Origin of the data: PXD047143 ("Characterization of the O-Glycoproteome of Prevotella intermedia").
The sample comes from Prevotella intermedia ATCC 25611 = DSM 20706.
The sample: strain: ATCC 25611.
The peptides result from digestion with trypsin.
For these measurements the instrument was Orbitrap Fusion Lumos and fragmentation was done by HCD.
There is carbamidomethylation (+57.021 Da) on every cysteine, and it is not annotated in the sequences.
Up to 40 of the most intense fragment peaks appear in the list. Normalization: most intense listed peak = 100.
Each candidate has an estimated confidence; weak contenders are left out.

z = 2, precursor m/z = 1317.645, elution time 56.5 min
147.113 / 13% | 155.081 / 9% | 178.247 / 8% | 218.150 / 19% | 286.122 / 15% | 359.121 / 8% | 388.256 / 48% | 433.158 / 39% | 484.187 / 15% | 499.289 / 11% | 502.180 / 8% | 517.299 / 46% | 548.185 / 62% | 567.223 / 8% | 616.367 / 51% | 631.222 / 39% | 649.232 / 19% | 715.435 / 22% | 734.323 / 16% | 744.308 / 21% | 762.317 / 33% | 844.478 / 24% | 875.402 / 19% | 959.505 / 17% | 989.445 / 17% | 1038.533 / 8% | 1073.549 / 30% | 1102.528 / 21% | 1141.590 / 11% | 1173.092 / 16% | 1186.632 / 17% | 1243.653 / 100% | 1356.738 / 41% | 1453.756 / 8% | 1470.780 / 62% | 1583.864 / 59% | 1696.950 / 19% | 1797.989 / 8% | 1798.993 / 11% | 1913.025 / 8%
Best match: ASMPGMM(ox)DTILNLGLNDEVVEGLAK
Confidence: 55%
Could also be: ASMPGM(ox)MDTILNLGLNDEVVEGLAK (confidence 40%)
Localization is not certain.
Peak labels (top candidate):
y1 147.113
y2 218.150
y4 388.256
y5 517.299
y6 616.367
y7 715.435
y8 844.478
y9 959.505
y10 1073.549
y11 1186.632
y12 1243.653
y13 1356.738
y14 1470.780
y15 1583.864
y16 1696.950
y17 1797.989
y18 1913.025
y22 2+ 1173.092
y5-H2O 499.289
y14-NH3 1453.756
int. PG 155.081
int. MPG 286.122
int. NDE 359.121
int. PGMM(ox) 433.158
int. PGMM(ox)D 548.185
int. PGMM(ox)DT 649.232
y17 iso1 1798.993